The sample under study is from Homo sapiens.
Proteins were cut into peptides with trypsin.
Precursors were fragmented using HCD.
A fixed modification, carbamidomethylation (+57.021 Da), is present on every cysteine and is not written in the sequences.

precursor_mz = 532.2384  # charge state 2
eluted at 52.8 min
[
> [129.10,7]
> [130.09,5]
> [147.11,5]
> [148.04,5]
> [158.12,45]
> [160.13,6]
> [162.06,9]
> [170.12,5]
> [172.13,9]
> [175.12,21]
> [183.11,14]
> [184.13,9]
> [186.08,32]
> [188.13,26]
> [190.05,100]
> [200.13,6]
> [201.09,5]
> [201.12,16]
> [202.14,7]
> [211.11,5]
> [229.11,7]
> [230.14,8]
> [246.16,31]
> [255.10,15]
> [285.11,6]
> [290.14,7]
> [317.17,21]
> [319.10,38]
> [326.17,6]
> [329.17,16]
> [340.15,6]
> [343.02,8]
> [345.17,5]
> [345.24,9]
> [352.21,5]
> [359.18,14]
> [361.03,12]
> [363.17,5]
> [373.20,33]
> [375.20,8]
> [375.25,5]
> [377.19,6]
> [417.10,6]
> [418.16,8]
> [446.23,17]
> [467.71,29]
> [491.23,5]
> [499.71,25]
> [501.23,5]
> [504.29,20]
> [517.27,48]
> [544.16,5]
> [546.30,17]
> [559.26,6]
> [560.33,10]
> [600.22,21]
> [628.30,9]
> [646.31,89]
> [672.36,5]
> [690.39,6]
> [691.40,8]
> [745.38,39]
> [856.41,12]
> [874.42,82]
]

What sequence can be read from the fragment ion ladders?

A precursor at m/z 532.2384 with charge 2+ means a neutral mass of 1062.462 Da.

y ions read from the C-terminal end; the starting point is water plus a proton (19.018):
y1 175.12: +156.10 = R
y2 246.16: +71.04 = A
y3 375.20: +129.04 = E
y4 446.23: +71.03 = A
y5 517.27: +71.04 = A
y6 646.31: +129.04 = E
y7 745.38: +99.07 = V
y8 874.42: +129.04 = E
Delta (MH+ - last y): 189.05 = M(+15.99) with the terminal +42.01

b ladder from the N-terminus, baseline proton = 1.007:
b1 190.05: +189.04 = M(+15.99) with the terminal +42.01
b2 319.10: +129.05 = E
b3 418.16: +99.06 = V

With a calculated mass of 1062.465 Da, (ac)-M(ox)EVEAAEAR is the matched peptide.

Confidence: 99%
Interpreted peaks:
| m/z | ion |
|---|---|
| 175.12 | y1 |
| 246.16 | y2 |
| 375.20 | y3 |
| 446.23 | y4 |
| 517.27 | y5 |
| 646.31 | y6 |
| 745.38 | y7 |
| 373.20 | y7++ |
| 874.42 | y8 |
| 190.05 | b1 |
| 319.10 | b2 |
| 418.16 | b3 |
| 628.30 | y6-H2O |
| 856.41 | y8-H2O |
| 255.10 | b2-CH4SO |
| 162.06 | a1 |
| 201.09 | int(EA) |